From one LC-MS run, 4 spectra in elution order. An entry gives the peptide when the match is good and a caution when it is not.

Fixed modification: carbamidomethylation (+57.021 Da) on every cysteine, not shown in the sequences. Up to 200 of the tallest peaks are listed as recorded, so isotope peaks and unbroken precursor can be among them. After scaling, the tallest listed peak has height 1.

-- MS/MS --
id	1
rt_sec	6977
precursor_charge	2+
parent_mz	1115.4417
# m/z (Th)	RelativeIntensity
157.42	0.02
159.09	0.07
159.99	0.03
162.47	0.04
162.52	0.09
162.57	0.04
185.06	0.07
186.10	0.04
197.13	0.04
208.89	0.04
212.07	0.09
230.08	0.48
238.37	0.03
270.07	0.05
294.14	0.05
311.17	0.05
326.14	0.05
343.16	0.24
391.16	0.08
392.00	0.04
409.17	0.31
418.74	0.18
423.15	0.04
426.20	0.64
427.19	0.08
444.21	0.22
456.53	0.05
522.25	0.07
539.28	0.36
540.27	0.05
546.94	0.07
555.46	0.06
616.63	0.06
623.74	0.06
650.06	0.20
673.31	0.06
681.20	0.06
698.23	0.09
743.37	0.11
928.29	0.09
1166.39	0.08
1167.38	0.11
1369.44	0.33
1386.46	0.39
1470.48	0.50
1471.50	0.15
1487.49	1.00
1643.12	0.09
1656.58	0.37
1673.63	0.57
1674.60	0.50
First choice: DNLTLWTSDQQDDEGGEGNN with a sodium ion in place of a proton (+21.982 Da) (unlocalised) (uncertain, 40%); or another sequence or form (uncertain, 60%)
Assigned peaks: 698.23 = y7, 928.29 = y9, 1386.46 = y13, 1487.49 = y14, 230.08 = b2, 343.16 = b3, 444.21 = b4, 743.37 = b6, 681.20 = y7-17, 1166.39 = y11-18, 1167.38 = y11-17, 1369.44 = y13-17, 1470.48 = y14-17, 1656.58 = y15-17, 212.07 = b2-18, 326.14 = b3-17, 426.20 = b4-18, 427.19 = b4-17, 539.28 = b5-18, 540.27 = b5-17, 159.09 = W immonium

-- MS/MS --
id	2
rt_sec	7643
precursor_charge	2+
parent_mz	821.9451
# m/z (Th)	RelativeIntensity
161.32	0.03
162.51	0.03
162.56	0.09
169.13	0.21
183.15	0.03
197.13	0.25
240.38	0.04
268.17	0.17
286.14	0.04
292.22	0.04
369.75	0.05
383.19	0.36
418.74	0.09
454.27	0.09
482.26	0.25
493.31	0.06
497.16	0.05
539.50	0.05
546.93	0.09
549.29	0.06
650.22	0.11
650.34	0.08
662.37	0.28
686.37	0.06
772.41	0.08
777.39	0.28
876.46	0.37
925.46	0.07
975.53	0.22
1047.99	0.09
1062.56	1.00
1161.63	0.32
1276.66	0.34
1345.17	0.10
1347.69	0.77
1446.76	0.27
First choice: VPVADVSVVDLTCRL (secure, 99%)
Assigned peaks: 549.29 = y4, 662.37 = y5, 777.39 = y6, 876.46 = y7, 975.53 = y8, 1062.56 = y9, 1161.63 = y10, 1276.66 = y11, 1347.69 = y12, 1446.76 = y13, 772.41 = y14^2+, 197.13 = b2, 482.26 = b5, 169.13 = a2, 454.27 = a5, 268.17 = internal-PVA, 286.14 = internal-VAD, 383.19 = internal-PVAD

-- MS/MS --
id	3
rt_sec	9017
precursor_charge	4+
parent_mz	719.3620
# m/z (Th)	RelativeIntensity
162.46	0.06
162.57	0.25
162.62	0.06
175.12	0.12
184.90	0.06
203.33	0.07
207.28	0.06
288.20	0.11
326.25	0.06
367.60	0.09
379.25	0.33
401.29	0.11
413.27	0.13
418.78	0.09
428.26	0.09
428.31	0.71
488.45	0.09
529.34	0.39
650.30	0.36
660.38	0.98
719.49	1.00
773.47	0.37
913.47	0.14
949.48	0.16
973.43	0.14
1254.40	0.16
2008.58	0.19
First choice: DAIGHLDNLNEDSYKDSTLIMQLLR (probable, 90%)
Assigned peaks: 175.12 = y1, 288.20 = y2, 401.29 = y3, 529.34 = y4, 660.38 = y5, 773.47 = y6, 949.48 = b9

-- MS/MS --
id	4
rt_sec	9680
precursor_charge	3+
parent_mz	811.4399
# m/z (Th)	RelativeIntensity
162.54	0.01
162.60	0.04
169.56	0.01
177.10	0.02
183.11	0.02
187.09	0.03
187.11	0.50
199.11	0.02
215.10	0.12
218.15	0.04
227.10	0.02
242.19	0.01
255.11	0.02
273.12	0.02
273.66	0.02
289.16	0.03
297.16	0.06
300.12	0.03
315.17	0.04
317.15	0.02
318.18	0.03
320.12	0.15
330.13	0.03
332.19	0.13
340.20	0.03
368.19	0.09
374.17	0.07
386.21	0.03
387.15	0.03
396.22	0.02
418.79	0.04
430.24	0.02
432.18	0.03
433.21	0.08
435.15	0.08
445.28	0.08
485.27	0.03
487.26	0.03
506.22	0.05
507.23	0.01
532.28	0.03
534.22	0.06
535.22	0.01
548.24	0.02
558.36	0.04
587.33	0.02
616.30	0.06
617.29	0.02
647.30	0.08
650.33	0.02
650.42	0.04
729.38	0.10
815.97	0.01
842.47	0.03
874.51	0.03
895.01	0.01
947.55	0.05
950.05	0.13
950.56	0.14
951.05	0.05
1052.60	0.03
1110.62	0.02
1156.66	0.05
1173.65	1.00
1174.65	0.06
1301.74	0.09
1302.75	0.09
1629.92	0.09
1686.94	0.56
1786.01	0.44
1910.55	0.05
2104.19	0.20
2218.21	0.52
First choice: no confident match

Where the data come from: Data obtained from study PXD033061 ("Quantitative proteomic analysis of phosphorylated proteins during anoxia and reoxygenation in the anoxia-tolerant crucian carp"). The origin of the sample is Carassius carassius. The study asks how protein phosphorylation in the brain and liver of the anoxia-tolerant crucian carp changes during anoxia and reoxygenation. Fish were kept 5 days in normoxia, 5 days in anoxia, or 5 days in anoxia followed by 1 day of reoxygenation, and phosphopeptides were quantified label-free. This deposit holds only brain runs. The proteins had been digested by trypsin. Acquisition instrument: Q Exactive.